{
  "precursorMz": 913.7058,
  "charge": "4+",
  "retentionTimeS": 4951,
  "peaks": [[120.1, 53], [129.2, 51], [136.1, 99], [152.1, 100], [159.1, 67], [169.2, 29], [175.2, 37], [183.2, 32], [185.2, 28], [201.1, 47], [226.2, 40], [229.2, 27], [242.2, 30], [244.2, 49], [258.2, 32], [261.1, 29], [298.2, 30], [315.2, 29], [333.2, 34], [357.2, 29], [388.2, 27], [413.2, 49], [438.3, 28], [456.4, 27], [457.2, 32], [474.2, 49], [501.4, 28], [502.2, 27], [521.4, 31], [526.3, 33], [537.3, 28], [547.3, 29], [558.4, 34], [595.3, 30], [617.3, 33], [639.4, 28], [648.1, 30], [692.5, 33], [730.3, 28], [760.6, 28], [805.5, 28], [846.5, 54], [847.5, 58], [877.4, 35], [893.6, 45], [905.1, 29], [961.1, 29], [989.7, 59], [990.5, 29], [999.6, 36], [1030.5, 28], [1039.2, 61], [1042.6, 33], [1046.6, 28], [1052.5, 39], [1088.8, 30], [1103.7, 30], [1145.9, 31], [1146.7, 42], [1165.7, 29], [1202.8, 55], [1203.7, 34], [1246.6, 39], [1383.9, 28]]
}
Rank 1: QFGWPMGPAYLLDVVGIDTAHHAQAVMAAGFPQR - strong
Elemental formula: C167H247N45O44S2 | Cleavages seen: 12 of 33 | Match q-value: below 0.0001 | From protein: Fatty acid oxidation complex subunit alpha (fadB, Q8X8I2) | Residues: 530-563 | Organism: Escherichia coli | Precursor neutral mass: 3650.794 Da | Order taken from the database: Q1-G3, W4-L11, I17-H21, A23-V26, M27-G30, F31-Q33
Interpreted peaks:
- 136.1: imm. Y
- 159.1: imm. W
- 1039.2: y20^2
- 989.7: y19^2
- 1202.8: y23^2
- 120.1: imm. F
- 1246.6: y12
- 175.2: y1
- 877.4: y8
- 333.2: b3
- 692.5: y13^2
- 1145.9: y22^2
- 1088.8: y21^2
- 315.2: b3-H2O
- 547.3: y4
- 961.1: y18^2
- 501.4: b4-H2O
- 730.3: b6-NH3
- 1383.9: y13

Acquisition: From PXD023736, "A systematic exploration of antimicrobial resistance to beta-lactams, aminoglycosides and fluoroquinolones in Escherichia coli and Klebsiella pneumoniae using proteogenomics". Organism of origin: Escherichia coli. Recorded for this sample: material: cell pellet; medium: Mueller-Hinton II broth; time: overnight culture. Digest: trypsin. Acquisition: HCD on Orbitrap Fusion Lumos. Low-resolution MS/MS; allow 0.5 m/z on fragment masses.